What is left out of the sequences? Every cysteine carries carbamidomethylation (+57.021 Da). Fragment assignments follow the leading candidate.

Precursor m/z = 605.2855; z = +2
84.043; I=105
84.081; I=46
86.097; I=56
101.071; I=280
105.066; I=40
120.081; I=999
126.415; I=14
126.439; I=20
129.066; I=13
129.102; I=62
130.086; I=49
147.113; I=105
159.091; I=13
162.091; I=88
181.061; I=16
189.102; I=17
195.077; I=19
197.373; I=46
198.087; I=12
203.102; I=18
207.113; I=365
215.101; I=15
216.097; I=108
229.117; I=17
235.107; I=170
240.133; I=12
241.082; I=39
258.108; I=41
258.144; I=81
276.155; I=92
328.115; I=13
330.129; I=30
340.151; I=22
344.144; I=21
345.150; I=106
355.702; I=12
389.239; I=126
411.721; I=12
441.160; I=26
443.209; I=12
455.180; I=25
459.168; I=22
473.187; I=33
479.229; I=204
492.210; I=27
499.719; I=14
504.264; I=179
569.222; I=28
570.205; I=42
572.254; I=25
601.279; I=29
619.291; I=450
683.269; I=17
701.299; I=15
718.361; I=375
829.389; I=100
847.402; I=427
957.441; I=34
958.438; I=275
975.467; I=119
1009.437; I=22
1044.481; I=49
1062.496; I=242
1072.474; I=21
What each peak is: Imm-E-H2O = 84.04, Imm-K-NH3 = 84.08, Imm-L/I = 86.10, Imm-Q = 101.07, Imm-F = 120.08, y1-H2O = 129.10, y1-NH3 = 130.09, y1 = 147.11, internal-SQ-H2O = 198.09, a2 = 207.11, internal-VD = 215.10, internal-SQ = 216.10, internal-EV = 229.12, b2 = 235.11, internal-QE = 258.11, y2-H2O = 258.14, y2 = 276.16, internal-VDD = 330.13, internal-EVD = 344.14, y3 = 389.24, internal-EVDD = 459.17, internal-DDLE = 473.19, y8-H2O²⁺ = 479.23, b4 = 492.21, y4 = 504.26, y5-H2O = 601.28, y5 = 619.29, y6 = 718.36, y7-H2O = 829.39, y7 = 847.40, y8-H2O = 957.44, y8-NH3 = 958.44, y8 = 975.47, y9-H2O = 1044.48, y9 = 1062.50
Possible peptides:
#1 FSQEVDDLEK (very high, 99%)
Modifications: none
Formula: C52H80N12O21
Share of listed intensity explained: 87%
Bonds covered: 9 of 9
From protein: Uncharacterized protein (SMACR_03282, A0A8S9A4S7)
Protein positions: 13-22
Protein's organism: Sordaria macrospora
Observed mass: 1208.556 Da
Order not shown by the fragments: none

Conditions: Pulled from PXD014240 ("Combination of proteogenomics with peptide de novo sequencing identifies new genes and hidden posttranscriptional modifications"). Organism of origin: Sordaria macrospora. Conditions of this sample: strain: R19027 (wild type); genotype: wild type; genome: PRJNA391581; material: mycelium; time: 7 days; medium: BMM liquid medium; method: trypsin digestion, pH 8. enzyme=trypsin.